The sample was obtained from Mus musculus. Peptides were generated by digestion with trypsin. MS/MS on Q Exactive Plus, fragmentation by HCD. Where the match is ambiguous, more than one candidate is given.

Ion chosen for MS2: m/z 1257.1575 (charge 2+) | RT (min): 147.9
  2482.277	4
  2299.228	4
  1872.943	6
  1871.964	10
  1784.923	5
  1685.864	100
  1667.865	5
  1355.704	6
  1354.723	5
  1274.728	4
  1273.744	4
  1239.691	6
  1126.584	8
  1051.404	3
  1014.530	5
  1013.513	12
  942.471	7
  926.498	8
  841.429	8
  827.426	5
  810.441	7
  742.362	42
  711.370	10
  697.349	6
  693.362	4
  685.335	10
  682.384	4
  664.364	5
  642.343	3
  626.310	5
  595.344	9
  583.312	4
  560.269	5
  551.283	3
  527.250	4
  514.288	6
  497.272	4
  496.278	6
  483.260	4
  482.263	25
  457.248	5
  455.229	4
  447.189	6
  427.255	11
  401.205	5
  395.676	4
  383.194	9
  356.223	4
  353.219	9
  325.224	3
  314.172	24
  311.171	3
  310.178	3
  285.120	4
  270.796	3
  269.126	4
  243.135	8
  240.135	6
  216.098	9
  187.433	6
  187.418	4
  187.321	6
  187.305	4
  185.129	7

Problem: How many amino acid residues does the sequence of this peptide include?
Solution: Its length is 23 residues.

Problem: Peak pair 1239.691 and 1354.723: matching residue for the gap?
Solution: The residue matching the gap of 115.032 is aspartate (D), residue mass 115.027.

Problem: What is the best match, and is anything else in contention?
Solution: AIELSQSVPYADIIATVGPMFYK - 0.99

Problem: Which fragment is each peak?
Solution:
185.13	b(2)
216.10	int(SQ)
243.14	int(IE)
310.18	y(2)
314.17	b(3)
427.26	b(4)
447.19	int(PYAD)
457.25	y(3)
496.28	b(5)-H2O
514.29	b(5)
560.27	int(PYADI)
642.34	b(6)
685.34	y(5)
711.37	b(7)-H2O
742.36	y(6)
810.44	b(8)-H2O
841.43	y(7)
942.47	y(8)
1013.51	y(9)
1126.58	y(10)
1239.69	y(11)
1354.72	y(12)
1667.87	y(15)-H2O
1685.86	y(15)
1784.92	y(16)
1871.96	y(17)

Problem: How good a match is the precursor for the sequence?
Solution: Calc. m/z 1257.1535, error +3.2 ppm.

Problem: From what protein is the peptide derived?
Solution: Double-strand-break repair protein rad21-like protein 1 (Rad21l1, A2AU37), residues 529 to 551 (shared; other genes: 1).

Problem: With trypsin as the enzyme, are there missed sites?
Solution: Missed sites: 0.

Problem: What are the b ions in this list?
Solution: b2, b3, b4, b5 and b6.